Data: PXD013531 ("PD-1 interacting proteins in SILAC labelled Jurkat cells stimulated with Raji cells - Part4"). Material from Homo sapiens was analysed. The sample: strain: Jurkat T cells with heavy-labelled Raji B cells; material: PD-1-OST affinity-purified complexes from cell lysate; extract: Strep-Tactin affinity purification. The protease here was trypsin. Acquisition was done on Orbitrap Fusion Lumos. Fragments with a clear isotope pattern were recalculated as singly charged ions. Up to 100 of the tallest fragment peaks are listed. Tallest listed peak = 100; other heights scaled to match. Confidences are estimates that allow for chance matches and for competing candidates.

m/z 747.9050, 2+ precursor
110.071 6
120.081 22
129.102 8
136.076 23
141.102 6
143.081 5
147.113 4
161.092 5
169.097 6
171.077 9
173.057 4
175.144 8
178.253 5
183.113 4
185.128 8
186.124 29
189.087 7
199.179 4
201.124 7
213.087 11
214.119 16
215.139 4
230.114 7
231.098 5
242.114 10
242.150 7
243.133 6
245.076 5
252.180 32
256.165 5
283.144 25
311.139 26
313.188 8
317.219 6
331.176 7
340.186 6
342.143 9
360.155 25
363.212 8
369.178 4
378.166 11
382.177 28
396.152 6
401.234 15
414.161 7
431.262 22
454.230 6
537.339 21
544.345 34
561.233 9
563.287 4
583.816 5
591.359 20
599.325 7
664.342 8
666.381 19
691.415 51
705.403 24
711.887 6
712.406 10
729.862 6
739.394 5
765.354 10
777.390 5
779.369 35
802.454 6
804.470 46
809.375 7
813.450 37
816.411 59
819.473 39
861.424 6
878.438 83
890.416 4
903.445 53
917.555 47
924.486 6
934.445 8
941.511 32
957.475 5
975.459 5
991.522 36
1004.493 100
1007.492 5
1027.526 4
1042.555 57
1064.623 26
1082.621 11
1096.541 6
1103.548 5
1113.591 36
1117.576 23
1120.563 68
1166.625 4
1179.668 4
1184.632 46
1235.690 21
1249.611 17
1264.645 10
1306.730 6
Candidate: STAGNFLVNPLEPK[Label:13C(6)15N(2)] 0.99
Modifications: a heavy SILAC label on K14; Chemical formula: C61[13C]6H107N15[15N]2O21; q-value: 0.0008; Protein: SRSF protein kinase 1 (SRPK1, Q96SB4); Taxon: Homo sapiens
Assigned peaks: 120.081 -> immonium F; 161.092 -> a2; 171.077 -> b2-H2O; 189.087 -> b2; 242.114 -> b3-H2O; 252.180 -> y2; 363.212 -> y3-H2O; 414.161 -> b5-NH3; 561.233 -> b6-NH3; 591.359 -> y5; 705.403 -> y6; 739.394 -> p-NH3++; 804.470 -> y7; 917.555 -> y8; 1064.623 -> y9; 1235.690 -> y11; 1306.730 -> y12